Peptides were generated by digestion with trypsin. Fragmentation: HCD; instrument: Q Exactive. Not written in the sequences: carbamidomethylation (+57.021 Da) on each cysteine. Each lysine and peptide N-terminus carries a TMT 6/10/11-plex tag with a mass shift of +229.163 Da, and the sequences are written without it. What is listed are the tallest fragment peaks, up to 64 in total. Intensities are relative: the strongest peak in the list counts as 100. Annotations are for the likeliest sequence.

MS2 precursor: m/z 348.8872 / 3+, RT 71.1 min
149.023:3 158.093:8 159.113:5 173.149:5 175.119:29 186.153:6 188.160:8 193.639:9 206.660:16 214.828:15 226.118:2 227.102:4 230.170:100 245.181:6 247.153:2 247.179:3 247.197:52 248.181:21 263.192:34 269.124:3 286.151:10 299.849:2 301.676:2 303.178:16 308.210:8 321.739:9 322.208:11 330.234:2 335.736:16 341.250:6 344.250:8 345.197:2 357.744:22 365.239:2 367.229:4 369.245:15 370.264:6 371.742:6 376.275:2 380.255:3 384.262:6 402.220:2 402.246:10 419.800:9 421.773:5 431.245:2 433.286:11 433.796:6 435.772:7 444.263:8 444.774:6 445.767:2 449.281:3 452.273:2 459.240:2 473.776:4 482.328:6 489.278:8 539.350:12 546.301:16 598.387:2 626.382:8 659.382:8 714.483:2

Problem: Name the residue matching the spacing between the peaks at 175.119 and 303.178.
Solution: For a gap of 128.059, the match is glutamine (Q), with residue mass 128.059.

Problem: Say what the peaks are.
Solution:
- 175.119: y(1) +R
- 303.178: y(2) +Q
- 402.246: y(3) +V
- 489.278: y(4) +S
- 546.301: y(5) +G
- 659.382: y(6) +L
- 193.639: b(1)^2+ +R
- 322.208: b(4)^2+ +LGS
- 371.742: b(5)^2+ +V
- 435.772: b(6)^2+ +Q
- 158.093: y(1)-NH3
- 286.151: y(2)-NH3
- 482.328: b(2)-NH3
- 539.350: b(3)-NH3
- 626.382: b(4)-NH3
- 230.170: whole tag

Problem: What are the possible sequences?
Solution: RLGSVQR
Chance of being right: 99%
Not ruled out: -

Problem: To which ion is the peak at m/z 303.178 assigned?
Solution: The peak at m/z 303.178 comes from y(2), that is, the last 2 residues (QR), charge 1+.